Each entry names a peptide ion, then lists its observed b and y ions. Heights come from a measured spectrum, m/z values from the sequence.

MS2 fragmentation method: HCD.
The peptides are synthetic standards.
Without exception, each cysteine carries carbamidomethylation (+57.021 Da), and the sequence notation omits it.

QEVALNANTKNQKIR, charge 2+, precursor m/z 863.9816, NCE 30
175.119 449 y1
258.108 376 b2
357.177 338 b3
658.399 236 y5
685.897 390 y12 2+
735.431 526 y13 2+
1001.585 341 y8
1072.622 573 y9
1186.665 999 y10
1370.786 393 y12
1469.855 350 y13

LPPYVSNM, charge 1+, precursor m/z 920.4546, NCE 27
211.144 267 b2
308.197 84 b3
450.202 20 y4
471.260 191 b4
570.329 500 b5
657.361 108 b6
710.318 260 y6
771.404 83 b7
807.371 999 y7

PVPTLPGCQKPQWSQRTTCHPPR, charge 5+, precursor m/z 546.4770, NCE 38
175.119 110 y1
185.116 30 y3 2+
197.128 245 b2
272.172 86 y2
294.181 180 b3
369.224 203 y3
395.229 14 b4
506.283 27 y4
512.759 24 y8 2+
550.935 57 y13 3+
576.788 34 y9 2+
593.634 31 y14 3+
620.304 109 y10 2+
666.314 20 y5
689.664 85 y16 3+
708.671 205 y17 3+
713.344 190 y11 2+
741.022 525 y18 3+
741.698 446 b19 3+
767.362 24 y6
777.373 84 y12 2+
778.716 29 y19 3+
822.418 18 b8
825.900 999 y13 2+
868.409 46 y7
889.947 138 y14 2+
953.976 97 y15 2+
1033.992 59 y16 2+
1062.502 105 y17 2+
1111.029 81 y18 2+
1112.043 46 b19 2+

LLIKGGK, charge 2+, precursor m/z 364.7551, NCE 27
147.113 90 y1
204.134 40 y2
227.175 311 b2
251.671 31 y5 2+
261.156 339 y3
308.213 231 y6 2+
340.259 8 b3
389.251 351 y4
502.335 999 y5
615.419 468 y6

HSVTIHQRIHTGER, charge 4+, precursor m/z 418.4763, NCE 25
175.119 76 y1
225.098 121 b2
231.619 72 y4 2+
304.162 20 y2
320.510 19 b8 3+
324.167 23 b3
338.182 88 b6 2+
358.205 12 b9 3+
361.183 163 y3
378.536 638 y9 3+
403.892 170 b10 3+
416.230 27 y10 3+
425.214 198 b4
434.741 100 y7 2+
437.574 25 b11 3+
449.913 125 y11 3+
462.231 241 y4
480.262 57 b8 2+
482.936 200 y12 3+
498.770 999 y8 2+
499.595 83 b13 3+
511.946 720 y13 3+
536.804 55 b9 2+
538.298 149 b5
567.300 737 y9 2+
599.290 25 y5
605.334 67 b10 2+
623.842 76 y10 2+
674.366 294 y11 2+
675.357 52 b6

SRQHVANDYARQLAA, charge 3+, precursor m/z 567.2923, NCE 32
161.092 267 y2
255.133 395 b4 2+
304.667 437 b5 2+
340.185 311 b6 2+
397.207 170 b7 2+
454.720 252 b8 2+
509.258 999 b4
608.326 81 b5
629.373 279 y6
649.821 110 b11 2+
679.363 56 b6
713.850 363 b12 2+
770.392 395 b13 2+
792.436 291 y7
805.911 136 b14 2+
907.463 138 y8
908.433 106 b8
1021.506 326 y9
1092.543 289 y10

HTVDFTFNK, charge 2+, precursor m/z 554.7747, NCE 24
147.113 222 y1
239.114 805 b2
261.156 309 y2
338.182 107 b3
408.224 125 y3
453.209 213 b4
509.272 86 y4
600.278 76 b5
656.340 305 y5
701.325 208 b6
771.367 302 y6
848.394 206 b7
870.436 952 y7
962.437 231 b8
971.483 999 y8

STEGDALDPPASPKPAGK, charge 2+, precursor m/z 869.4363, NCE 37
147.113 29 y1
189.087 70 b2
204.134 90 y2
275.171 26 y3
372.224 440 y4
426.751 30 y9 2+
475.277 78 y10 2+
490.178 72 b5
500.319 34 y5
561.215 48 b6
597.372 212 y6
684.404 107 y7
755.441 47 y8
852.494 159 y9
949.547 999 y10
1064.573 50 y11